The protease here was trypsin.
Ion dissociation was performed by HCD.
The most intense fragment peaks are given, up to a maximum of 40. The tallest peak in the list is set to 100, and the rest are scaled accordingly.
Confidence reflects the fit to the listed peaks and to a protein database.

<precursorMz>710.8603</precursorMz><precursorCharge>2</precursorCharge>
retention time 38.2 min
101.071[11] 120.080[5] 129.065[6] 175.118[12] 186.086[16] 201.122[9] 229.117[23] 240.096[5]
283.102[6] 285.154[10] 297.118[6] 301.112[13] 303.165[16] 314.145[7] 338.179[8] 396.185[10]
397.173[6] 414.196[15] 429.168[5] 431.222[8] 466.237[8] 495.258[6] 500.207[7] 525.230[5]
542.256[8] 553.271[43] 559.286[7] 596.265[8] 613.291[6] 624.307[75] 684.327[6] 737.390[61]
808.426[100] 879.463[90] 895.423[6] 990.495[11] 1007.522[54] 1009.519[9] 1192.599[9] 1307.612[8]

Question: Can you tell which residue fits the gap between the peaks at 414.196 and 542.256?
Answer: The residue mass of glutamine (Q) is 128.059, which matches the gap of 128.060.

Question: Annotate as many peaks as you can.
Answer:
175.12,y1+ +R
338.18,y2+ +Y
466.24,y3+ +Q
553.27,y4+ +S
624.31,y5+ +A
737.39,y6+ +L
808.43,y7+ +A
879.46,y8+ +A
1007.52,y9+ +Q
1192.60,y11+ +GQ
229.12,b2+ +LN[Deamidated]
414.20,b4+ +GQ
542.26,b5+ +Q
613.29,b6+ +A
684.33,b7+ +A
990.50,y9-NH3+
495.26,y9-H2O++
559.29,y10-H2O++
396.19,b4-H2O+
397.17,b4-NH3+
525.23,b5-NH3+
596.27,b6-NH3+
201.12,a2+
186.09,int GQ
301.11,int N[Deamidated]GQ
314.15,int GQQ
429.17,int N[Deamidated]GQQ
101.07,immonium Q

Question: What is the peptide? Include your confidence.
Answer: LN[Deamidated]GQQAALASQYR, 0.99

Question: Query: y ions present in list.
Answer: y1, y2, y3, y4, y5, y6, y7, y8, y9 and y11.

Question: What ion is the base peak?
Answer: Ion y7+ is the peak at m/z 808.426: the last 7 residues (ALASQYR), charge 1+.